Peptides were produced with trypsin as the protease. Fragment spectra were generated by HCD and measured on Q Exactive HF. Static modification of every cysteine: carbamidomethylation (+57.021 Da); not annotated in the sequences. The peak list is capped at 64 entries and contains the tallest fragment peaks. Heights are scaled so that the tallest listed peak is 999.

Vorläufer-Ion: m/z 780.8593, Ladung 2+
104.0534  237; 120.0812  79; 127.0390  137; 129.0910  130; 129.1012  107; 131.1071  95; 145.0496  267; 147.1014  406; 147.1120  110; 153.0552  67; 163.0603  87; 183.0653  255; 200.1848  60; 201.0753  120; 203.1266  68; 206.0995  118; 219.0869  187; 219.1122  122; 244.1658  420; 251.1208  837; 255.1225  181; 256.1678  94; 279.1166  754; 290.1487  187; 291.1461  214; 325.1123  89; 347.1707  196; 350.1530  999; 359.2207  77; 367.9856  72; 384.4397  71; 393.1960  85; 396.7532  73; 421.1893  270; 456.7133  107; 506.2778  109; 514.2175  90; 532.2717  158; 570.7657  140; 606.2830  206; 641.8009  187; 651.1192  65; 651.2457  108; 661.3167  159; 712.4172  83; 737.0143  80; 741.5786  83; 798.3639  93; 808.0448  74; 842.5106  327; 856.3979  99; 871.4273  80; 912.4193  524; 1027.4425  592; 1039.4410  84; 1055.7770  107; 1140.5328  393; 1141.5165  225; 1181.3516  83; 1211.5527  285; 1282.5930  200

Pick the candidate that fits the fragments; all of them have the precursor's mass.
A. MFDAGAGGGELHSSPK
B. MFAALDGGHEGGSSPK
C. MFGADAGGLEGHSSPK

MFAALDGGHEGGSSPK, option B. b and y ions with a match: 5 for A, 18 for B and 5 for C.

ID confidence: high
Peak annotations: y1 at 147.1120, y2 at 244.1658, y6 at 532.2717, y7 at 661.3167, y8 at 798.3639, y10 at 912.4193, y10^2+ at 456.7133, y11 at 1027.4425, y11^2+ at 514.2175, y12 at 1140.5328, y12^2+ at 570.7657, y13 at 1211.5527, y13^2+ at 606.2830, y14 at 1282.5930, y14^2+ at 641.8009, b2 at 279.1166, b3 at 350.1530, b4 at 421.1893, y1-H2O at 129.1012, a2 at 251.1208, a4 at 393.1960, int(FA) at 219.1122, int(FAA) at 290.1487, imm. M at 104.0534, imm. F at 120.0812